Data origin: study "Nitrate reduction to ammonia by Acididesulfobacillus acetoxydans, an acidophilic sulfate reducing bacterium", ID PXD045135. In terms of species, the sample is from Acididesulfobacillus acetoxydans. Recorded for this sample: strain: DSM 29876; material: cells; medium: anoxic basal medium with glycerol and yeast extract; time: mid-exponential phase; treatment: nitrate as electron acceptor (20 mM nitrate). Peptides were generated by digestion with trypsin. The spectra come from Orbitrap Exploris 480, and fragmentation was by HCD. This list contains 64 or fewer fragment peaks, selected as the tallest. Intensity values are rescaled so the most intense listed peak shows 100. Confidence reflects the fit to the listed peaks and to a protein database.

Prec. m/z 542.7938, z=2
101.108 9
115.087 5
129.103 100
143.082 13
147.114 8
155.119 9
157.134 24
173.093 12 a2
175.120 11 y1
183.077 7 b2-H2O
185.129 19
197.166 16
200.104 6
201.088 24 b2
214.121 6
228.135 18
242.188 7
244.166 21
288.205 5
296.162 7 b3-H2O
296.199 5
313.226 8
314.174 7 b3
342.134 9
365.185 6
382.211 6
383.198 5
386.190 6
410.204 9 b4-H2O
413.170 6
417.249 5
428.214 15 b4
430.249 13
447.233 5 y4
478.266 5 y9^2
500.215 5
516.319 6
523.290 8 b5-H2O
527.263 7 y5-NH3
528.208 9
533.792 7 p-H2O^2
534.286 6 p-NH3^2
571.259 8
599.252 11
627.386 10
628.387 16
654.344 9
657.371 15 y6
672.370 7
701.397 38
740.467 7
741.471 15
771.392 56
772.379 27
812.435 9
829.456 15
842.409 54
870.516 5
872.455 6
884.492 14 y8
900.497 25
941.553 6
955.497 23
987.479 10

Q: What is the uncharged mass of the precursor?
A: First m/z − 1.00728, then × 2: 1083.573 Da.

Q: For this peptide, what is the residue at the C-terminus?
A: Arginine, symbol R.

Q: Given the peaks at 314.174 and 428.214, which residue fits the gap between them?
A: Gap 114.040: asparagine (N), residue mass 114.043.

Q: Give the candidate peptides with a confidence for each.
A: EALNIPSGQR, probability 0.99
Probable second peptide in the scan: ALAQGQVELR, charge 2, m/z 542.81; its peaks: b2 185.129; y2 288.205; y3 417.249; y4 516.319; y6 701.397; y7 829.456; y8 900.497